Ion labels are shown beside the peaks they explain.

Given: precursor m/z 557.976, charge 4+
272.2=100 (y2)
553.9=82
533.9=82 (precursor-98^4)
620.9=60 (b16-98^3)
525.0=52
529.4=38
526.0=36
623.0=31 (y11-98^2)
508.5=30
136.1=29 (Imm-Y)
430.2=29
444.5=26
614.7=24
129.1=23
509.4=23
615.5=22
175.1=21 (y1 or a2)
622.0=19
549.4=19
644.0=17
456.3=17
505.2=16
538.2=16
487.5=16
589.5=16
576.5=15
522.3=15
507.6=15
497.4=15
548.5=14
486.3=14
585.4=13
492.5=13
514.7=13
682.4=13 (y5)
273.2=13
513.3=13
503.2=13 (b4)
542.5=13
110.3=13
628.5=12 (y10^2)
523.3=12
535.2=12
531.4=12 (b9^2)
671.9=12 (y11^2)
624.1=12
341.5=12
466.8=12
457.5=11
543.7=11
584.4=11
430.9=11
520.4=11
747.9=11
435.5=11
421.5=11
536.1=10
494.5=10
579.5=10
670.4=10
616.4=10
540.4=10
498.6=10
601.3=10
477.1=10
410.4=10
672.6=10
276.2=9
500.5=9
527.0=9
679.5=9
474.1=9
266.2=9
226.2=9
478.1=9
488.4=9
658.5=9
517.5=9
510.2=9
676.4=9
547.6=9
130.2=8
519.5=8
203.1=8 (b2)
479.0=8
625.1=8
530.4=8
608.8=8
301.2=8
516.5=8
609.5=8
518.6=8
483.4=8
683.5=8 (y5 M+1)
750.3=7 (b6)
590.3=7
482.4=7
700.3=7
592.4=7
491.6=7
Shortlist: {"DSYHSC[Carbamidomethyl]HSSVSYHKDS[Phospho]PR": "98%"}
PTMs: carbamidomethylation on C6 and phosphorylation on S16 | Chemical formula: C89H130N29O35PS | Theoretical neutral mass: 2227.8742 Da | Bonds covered: 8 of 17 | Neutral mass: 2227.875 Da | Order taken from the database: D1-S2, Y3-H4, S5-C6, V10-H13, K14-S16, P17-R18

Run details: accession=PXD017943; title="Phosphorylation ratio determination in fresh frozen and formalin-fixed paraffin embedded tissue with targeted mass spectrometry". The sample was obtained from Homo sapiens. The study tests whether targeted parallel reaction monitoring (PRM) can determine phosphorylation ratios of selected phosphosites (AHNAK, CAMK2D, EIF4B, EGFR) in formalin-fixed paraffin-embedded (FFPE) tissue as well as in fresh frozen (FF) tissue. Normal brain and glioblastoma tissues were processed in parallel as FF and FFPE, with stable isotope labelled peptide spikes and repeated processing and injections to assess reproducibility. Acquisition was done on Orbitrap Fusion Lumos. Expect fragment mass errors of up to 0.5 m/z.